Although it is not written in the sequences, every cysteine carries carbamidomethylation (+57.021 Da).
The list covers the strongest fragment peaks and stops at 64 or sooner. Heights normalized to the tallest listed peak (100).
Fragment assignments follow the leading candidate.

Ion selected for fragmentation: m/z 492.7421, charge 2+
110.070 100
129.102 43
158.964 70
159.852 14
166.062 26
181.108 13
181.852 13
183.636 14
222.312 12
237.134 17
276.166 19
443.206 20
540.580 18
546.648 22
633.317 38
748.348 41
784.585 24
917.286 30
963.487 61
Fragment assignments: 276.166 is y2 +TR | 633.317 is y5 +VEE | 748.348 is y6 +D | 443.206 is y7 2+ +H | 237.134 is b2 +VH | 110.070 is H immonium
Match: VHDVEETR [0.99]
Modifications: none; Chemical formula: C40H65N13O16; Calculated mass: 983.4672 Da; Precursor mass error: +2.5 ppm; Intensity explained: 40%; Bond coverage: 4 of 7; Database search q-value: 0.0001; Observed mass: 983.470 Da

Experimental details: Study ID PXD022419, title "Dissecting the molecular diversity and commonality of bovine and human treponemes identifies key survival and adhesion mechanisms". Sample conditions: material: cell pellet. Digestion protease: trypsin. MS instrument: Q Exactive.